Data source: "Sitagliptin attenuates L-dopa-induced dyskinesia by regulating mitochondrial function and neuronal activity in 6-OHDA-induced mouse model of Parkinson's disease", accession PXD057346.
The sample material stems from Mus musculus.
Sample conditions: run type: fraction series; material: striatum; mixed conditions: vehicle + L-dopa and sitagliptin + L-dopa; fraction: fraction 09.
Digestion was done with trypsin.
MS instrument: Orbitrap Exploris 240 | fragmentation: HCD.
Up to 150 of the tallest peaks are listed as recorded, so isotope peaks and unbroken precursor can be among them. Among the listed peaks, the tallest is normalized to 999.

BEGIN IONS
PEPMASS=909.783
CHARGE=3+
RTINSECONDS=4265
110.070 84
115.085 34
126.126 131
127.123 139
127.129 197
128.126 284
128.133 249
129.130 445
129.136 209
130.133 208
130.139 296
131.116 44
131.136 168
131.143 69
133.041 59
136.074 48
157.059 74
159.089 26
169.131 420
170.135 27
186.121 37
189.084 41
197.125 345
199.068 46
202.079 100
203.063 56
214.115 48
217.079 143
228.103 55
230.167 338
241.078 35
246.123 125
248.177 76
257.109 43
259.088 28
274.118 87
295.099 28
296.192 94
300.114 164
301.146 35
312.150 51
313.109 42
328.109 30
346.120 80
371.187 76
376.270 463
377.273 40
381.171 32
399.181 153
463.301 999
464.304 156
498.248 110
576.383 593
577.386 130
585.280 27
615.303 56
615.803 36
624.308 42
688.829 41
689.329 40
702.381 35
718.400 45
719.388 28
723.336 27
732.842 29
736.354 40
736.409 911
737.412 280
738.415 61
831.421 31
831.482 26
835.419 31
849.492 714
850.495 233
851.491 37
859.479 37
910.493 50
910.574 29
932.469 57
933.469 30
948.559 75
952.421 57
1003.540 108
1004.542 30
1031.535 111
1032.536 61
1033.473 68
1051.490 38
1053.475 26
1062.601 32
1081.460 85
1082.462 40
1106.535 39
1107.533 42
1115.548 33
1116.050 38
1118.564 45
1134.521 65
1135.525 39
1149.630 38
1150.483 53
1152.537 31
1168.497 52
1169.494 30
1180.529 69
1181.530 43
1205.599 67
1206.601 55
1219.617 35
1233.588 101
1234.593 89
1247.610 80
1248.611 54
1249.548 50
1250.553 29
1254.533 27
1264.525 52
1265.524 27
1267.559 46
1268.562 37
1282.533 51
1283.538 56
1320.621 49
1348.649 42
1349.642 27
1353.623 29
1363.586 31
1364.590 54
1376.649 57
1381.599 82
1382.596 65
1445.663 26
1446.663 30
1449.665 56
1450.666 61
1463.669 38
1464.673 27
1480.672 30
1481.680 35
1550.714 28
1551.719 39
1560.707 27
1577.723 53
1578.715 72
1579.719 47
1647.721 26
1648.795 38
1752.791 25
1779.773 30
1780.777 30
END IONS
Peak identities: 126.13 -> tag reporter; 127.12 -> tag reporter; 127.13 -> tag reporter; 128.13 -> tag reporter; 128.13 -> tag reporter; 129.13 -> tag reporter; 129.14 -> tag reporter; 130.13 -> tag reporter; 130.14 -> tag reporter; 131.14 -> tag reporter; 131.14 -> tag reporter; 133.04 -> imm(C(cam)); 136.07 -> imm(Y); 169.13 -> int(PV-CO); 170.14 -> int(PV-CO) iso1; 186.12 -> int(NV-CO); 189.08 -> int(SE-CO); 197.13 -> int(PV); 199.07 -> int(SE-H2O); 202.08 -> int(SN); 203.06 -> b2; 214.12 -> int(NV); 217.08 -> int(SE); 230.17 -> intact tag; 241.08 -> int(EE-H2O); 246.12 -> int(LC[+57.0215]-CO); 259.09 -> int(EE); 274.12 -> int(LC[+57.0215]); 296.19 -> int(PVV); 300.11 -> b3; 301.15 -> int(SNV); 312.15 -> int(DPV); 328.11 -> int(SEE-H2O); 346.12 -> int(SEE); 371.19 -> a4; 376.27 -> y1; 377.27 -> y1 iso1; 381.17 -> b4-H2O; 399.18 -> b4; 463.30 -> y2; 464.30 -> y2 iso1; 498.25 -> b5; 576.38 -> y3; 577.39 -> y3 iso1; 585.28 -> b6; 702.38 -> int(PVVSYR); 718.40 -> y4-H2O; 719.39 -> y4-NH3; 736.41 -> y4; 737.41 -> y4 iso1; 738.42 -> y4 iso2; 831.48 -> y5-H2O; 849.49 -> y5; 850.50 -> y5 iso1; 851.49 -> y5 iso2; 948.56 -> y6; 1033.47 -> b9; 1062.60 -> y7; 1106.54 -> y17-H2O++; 1115.55 -> y17++; 1116.05 -> y17++ iso1; 1134.52 -> b10; 1135.53 -> b10 iso1; 1149.63 -> y8; 1205.60 -> y19-H2O++; 1233.59 -> b11; 1234.59 -> b11 iso1; 1320.62 -> b12; 1449.67 -> b13; 1450.67 -> b13 iso1; 1550.71 -> a14; 1551.72 -> a14 iso1; 1560.71 -> b14-H2O; 1578.72 -> b14; 1579.72 -> b14 iso1; 1647.72 -> b15-H2O; 1779.77 -> b16; 1780.78 -> b16 iso1
Best match: SDPVVSYRETVSEESNVLC[+57.0215]LSK[+229.1629], secure, 99%
Modified residues: carbamidomethylation on C19 and a TMT 6/10/11-plex tag on K22; Explained intensity: 77%; Backbone bonds with an ion: 18 of 21; Species: Mus musculus